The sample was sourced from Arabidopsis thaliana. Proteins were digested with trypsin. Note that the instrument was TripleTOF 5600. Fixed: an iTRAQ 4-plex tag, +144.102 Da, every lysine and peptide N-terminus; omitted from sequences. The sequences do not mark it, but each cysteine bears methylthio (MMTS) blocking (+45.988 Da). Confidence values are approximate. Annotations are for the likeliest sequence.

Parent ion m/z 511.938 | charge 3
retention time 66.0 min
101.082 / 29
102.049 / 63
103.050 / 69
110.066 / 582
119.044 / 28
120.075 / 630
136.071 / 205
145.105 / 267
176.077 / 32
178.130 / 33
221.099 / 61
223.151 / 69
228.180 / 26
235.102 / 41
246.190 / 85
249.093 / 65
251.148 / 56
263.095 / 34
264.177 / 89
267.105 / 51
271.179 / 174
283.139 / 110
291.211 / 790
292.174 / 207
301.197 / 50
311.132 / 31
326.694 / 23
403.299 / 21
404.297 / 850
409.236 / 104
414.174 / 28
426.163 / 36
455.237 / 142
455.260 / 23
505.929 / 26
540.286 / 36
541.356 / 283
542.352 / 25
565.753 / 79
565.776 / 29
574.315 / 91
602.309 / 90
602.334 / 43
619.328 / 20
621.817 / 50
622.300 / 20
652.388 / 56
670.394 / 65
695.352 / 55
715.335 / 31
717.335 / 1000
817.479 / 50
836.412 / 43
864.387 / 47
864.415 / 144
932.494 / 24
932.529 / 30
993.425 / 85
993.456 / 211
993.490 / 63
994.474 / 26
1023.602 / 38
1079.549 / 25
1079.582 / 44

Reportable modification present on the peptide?
Modifications to report: none.

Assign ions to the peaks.
y_1 +K 291.211
y_2 +L 404.297
y_3 +H 541.356
y_3^2+ 271.179
y_4 +E 670.394
y_5 +F 817.479
y_5^2+ 409.236
y_6 +D 932.494
y_7 +F 1079.549
y_7^2+ 540.286
y_8^2+ +Y 621.817
b_1 +F 292.174
b_2 +Y 455.237
b_3 +F 602.309
b_4 +D 717.335
b_5 +F 864.415
b_6 +E 993.456
b_7^2+ +H 565.753
b_8^2+ +L 622.300
y_4-18 652.388
y_4-18^2+ 326.694
a_3 574.315
a_5 836.412
precursor-18^3+ 505.929
internal HL 251.148
internal FEH 414.174
internal YFD 426.163

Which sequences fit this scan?
FYFDFEHLK
How sure: 0.99

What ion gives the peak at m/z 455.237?
m/z 455.237 is assigned as b_2, that is, the first 2 residues (FY), charge 1+.